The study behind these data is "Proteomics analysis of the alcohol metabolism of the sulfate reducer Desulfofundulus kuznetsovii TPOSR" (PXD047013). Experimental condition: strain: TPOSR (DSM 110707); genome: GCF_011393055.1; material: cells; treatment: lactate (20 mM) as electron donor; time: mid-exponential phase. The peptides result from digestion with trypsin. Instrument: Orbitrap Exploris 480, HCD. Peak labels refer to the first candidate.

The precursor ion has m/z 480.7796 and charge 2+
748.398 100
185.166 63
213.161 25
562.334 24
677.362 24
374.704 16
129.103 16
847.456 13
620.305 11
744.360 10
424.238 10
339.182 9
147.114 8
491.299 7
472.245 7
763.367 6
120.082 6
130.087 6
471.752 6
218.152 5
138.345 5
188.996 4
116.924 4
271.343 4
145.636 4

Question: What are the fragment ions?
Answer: 129.103 (y1-18); 130.087 (y1-17); 147.114 (y1); 185.166 (a2); 213.161 (b2); 339.182 (y6^2+); 374.704 (y7^2+); 424.238 (y8^2+); 491.299 (y4); 562.334 (y5); 677.362 (y6); 748.398 (y7)

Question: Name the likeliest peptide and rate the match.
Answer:
  LVADASTRK: 0.99

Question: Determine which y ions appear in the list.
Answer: y1, y4, y5, y6, y7 and y8.

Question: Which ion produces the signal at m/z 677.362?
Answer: m/z: 677.362 | Ion: y6 | Description: the last 6 residues (DASTRK), charge 1+

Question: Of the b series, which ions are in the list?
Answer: b2.

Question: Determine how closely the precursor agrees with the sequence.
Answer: Against the calculated m/z of 480.7773, the error is +4.8 ppm.